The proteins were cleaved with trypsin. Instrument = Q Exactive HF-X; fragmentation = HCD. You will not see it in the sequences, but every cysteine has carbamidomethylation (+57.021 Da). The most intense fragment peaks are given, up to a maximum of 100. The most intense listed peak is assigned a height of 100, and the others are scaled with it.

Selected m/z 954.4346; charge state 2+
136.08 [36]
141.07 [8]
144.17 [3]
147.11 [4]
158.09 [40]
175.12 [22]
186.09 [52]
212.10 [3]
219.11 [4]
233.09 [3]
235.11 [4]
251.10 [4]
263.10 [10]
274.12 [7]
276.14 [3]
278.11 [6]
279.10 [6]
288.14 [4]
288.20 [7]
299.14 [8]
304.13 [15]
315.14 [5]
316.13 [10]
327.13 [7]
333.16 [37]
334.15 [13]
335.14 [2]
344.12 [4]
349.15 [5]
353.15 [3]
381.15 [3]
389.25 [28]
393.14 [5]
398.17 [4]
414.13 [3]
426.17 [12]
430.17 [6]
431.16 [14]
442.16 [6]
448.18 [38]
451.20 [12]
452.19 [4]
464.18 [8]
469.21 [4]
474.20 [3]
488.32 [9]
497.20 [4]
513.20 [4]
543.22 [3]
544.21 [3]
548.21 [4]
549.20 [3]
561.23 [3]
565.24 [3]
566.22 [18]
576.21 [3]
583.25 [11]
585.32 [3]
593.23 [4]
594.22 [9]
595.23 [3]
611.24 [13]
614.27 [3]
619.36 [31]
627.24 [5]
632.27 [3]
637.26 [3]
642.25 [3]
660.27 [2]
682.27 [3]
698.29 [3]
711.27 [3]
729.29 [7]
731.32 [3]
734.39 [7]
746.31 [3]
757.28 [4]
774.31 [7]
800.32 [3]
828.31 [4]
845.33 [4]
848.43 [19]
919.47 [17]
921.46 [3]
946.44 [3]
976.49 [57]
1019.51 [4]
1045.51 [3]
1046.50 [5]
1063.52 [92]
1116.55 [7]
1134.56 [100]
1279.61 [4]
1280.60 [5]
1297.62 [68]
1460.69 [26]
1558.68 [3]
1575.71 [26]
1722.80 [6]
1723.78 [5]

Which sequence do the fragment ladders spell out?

The precursor m/z of 954.4346 at charge 2+ translates to a neutral mass of 1906.855 Da.

y ions in order from the C-terminus, measured from water plus a proton (19.018):
y1 175.12: +156.10 = R
y2 288.20: +113.08 = L/I
y3 389.25: +101.05 = T
y4 488.32: +99.07 = V
y5 619.36: +131.04 = M
y6 734.39: +115.03 = D
y7 848.43: +114.04 = N
y8 919.47: +71.04 = A
y9 976.49: +57.02 = G
y10 1063.52: +87.03 = S
y11 1134.56: +71.04 = A
y12 1297.62: +163.06 = Y
y13 1460.69: +163.07 = Y
y14 1575.71: +115.02 = D
From the final y ion to the full peptide (MH+): 332.15 = a gap of unknown composition

From a start of one proton (1.007), the b ions read from the N-terminal end:
b2 186.09: +185.08 = a gap (could be A + N, or G + Q, in either order)
b3 333.16: +147.07 = F
b4 448.18: +115.02 = D
b5 611.24: +163.06 = Y
b6 774.31: +163.07 = Y

So far the sequence reads [185.08 Da]FDYYASGANDMVTLR, with masses in place of the unread parts. Mass does not tell L from I, so L stands for either.

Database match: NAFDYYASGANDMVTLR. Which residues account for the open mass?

185.08 Da is NA, whose residues add up to 185.080.
Whole peptide: calculated 1906.852 Da, measured 1906.855.

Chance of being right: 99%
Fragment assignments:
- y11, 1134.56
- y10, 1063.52
- y12, 1297.62
- y9, 976.49
- b2, 186.09
- a2, 158.09
- b4, 448.18
- b3, 333.16
- imm(Y), 136.08
- y5, 619.36
- y3, 389.25
- y14, 1575.71
- y13, 1460.69
- y1, 175.12
- y7, 848.43
- y8, 919.47
- b4-NH3, 431.16
- b5, 611.24
- FDY internal, 426.17
- a5, 583.25
- b3-NH3, 316.13
- FD internal, 263.10
- y4, 488.32
- b5-NH3, 594.22
- YY-CO internal, 299.14
- y2, 288.20
- YY internal, 327.13
- y11-H2O, 1116.55
- y6, 734.39
- b6, 774.31
- DYY internal, 442.16
- DY internal, 279.10
- b4-H2O, 430.17
- b3-H2O, 315.14
- y12-NH3, 1280.60
- y10-NH3, 1046.50
- DY-CO internal, 251.10
- b6-NH3, 757.28
- b5-H2O, 593.23
- YYA internal, 398.17
- AF internal, 219.11
- AFDY internal, 497.20
- YA internal, 235.11
- DYYA internal, 513.20
- y12-H2O, 1279.61
- y10-H2O, 1045.51
- y14-NH3, 1558.68